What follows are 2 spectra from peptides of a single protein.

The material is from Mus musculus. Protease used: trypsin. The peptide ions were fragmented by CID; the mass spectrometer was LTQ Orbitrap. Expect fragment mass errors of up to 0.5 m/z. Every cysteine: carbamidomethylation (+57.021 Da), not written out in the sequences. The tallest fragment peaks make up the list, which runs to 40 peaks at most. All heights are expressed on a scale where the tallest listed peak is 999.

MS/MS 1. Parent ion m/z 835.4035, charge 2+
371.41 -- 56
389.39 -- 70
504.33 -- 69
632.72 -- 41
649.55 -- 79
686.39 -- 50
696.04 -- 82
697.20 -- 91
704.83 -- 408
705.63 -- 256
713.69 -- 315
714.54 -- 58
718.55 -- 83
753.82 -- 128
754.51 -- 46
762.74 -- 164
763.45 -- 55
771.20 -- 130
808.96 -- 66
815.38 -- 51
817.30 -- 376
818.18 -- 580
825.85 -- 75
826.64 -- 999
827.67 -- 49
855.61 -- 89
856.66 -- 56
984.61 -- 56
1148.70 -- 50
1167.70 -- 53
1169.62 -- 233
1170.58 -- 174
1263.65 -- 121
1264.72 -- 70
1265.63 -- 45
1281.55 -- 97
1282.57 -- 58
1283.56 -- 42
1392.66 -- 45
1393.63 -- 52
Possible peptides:
- EDQKGQEHTIDELK, firm
Explained peaks: 826.64 [precursor-H2O++], 713.69 [y12++], 1169.62 [y10], 1170.58 [y10 isotope], 771.20 [y13++], 1263.65 [b11-H2O], 1281.55 [b11], 855.61 [y7], 718.55 [y6], 649.55 [y11++], 389.39 [y3], 504.33 [y4], 1282.57 [b11 isotope], 371.41 [y3-H2O], 984.61 [y8], 856.66 [y7 isotope], 1393.63 [b12-NH3], 815.38 [b7], 1148.70 [b10-H2O], 686.39 [b6], 1392.66 [b12-H2O]

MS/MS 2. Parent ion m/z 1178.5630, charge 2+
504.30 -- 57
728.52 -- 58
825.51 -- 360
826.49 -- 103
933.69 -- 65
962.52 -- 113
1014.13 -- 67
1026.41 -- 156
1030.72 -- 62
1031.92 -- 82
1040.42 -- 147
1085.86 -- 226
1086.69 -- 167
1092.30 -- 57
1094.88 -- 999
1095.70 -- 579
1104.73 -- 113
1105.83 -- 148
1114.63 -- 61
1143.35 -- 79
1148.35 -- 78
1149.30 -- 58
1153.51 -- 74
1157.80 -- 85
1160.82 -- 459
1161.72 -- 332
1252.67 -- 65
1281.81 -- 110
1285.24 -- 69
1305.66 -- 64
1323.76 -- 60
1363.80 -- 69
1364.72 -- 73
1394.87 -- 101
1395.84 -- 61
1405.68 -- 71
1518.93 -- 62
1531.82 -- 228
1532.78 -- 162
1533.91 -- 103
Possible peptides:
- APHWTSASLTEAAAHPHSPEMK, firm
Explained peaks: 1094.88 [y20++], 825.51 [y7], 1531.82 [b15], 1085.86 [y20-H2O++], 1532.78 [b15 isotope], 1026.41 [y19++], 1105.83 [b21++], 1040.42 [b20++], 962.52 [y8], 1104.73 [y10], 826.49 [y7 isotope], 1394.87 [b14], 1143.35 [y21++], 1405.68 [y13], 1252.67 [b12], 933.69 [b9-H2O], 1305.66 [b13-H2O], 1518.93 [y14], 1395.84 [b14 isotope], 1323.76 [b13], 728.52 [y6], 504.30 [y4]

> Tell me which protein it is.
Microtubule-associated protein 2 (Map2, P20357).